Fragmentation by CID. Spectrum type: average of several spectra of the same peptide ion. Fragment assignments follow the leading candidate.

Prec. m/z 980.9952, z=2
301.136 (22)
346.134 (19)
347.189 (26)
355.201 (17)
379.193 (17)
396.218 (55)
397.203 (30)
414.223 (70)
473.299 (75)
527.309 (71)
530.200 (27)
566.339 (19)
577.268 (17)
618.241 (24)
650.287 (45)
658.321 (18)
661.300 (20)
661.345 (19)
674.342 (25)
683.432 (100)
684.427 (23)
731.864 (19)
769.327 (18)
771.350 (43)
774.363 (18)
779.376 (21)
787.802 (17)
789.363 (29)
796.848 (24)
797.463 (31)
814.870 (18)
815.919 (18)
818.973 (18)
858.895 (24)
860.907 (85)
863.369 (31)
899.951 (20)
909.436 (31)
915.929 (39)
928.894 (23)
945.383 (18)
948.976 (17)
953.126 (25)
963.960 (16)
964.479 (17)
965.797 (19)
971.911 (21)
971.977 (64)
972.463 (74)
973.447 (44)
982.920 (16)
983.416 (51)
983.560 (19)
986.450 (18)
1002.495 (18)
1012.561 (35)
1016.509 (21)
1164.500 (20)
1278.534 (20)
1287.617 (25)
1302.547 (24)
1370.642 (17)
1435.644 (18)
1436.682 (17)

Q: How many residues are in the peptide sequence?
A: Number of residues: 17.

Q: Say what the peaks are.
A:
mz,ion
473.299,y4
683.432,y6
797.463,y7
1012.561,y9
1287.617,y11
774.363,y13 2+
414.223,b4
527.309,b5
674.342,b6
789.363,b7
1164.500,b10
1278.534,b11
1370.642,y12-CH4SO
915.929,y16-NH3 2+
396.218,b4-H2O
397.203,b4-NH3
771.350,b7-H2O
948.976,prec-CH4SO 2+
971.977,prec-H2O 2+
972.463,prec-NH3 2+
684.427,y6 13C

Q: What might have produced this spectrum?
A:
1. IQTAIM(+15.99)DC(+57.02)SQNPLNIVK (0.99)

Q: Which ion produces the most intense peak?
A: The ion y6 accounts for m/z 683.432: the last 6 residues (PLNIVK), charge 1+.

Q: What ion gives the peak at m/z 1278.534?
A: That peak, m/z 1278.534, is b11: the first 11 residues (IQTAIMDCSQN), charge 1+.

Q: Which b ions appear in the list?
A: b4, b5, b6, b7, b10 and b11.

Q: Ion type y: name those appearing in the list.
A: y4, y6, y7, y9, y11 and y13.